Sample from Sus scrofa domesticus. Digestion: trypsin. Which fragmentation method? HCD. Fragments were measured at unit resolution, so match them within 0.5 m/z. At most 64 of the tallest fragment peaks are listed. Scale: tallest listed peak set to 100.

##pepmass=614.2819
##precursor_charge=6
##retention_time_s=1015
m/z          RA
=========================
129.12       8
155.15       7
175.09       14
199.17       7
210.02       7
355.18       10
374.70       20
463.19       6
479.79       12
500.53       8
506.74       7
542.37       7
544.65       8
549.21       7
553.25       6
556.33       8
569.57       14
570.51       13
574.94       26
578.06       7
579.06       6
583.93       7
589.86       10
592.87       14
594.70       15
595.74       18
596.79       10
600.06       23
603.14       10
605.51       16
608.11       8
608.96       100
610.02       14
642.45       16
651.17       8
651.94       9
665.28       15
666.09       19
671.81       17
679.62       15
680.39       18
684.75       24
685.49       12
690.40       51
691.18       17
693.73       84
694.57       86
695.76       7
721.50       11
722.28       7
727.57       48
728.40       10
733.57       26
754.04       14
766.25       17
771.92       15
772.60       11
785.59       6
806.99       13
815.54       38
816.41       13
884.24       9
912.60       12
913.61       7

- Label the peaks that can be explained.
  175.09 y1; 603.14 y4; 569.57 y8²⁺; 771.92 y11²⁺; 815.54 y12²⁺; 912.60 y14²⁺; 642.45 y15³⁺; 608.96 b10²⁺; 693.73 b12²⁺; 806.99 b14²⁺; 690.40 y17³⁺ or y10²⁺; 733.57 y18³⁺ or b13-H2O²⁺

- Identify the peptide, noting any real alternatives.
  C(cam)DNC(cam)RRPGAELGPEGSTGHSYNQYSQRYHQR
Confidence in the match: 90%

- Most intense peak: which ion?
  m/z 608.96 = b10²⁺; the first 10 residues (CDNCRRPGAE), charge 2+.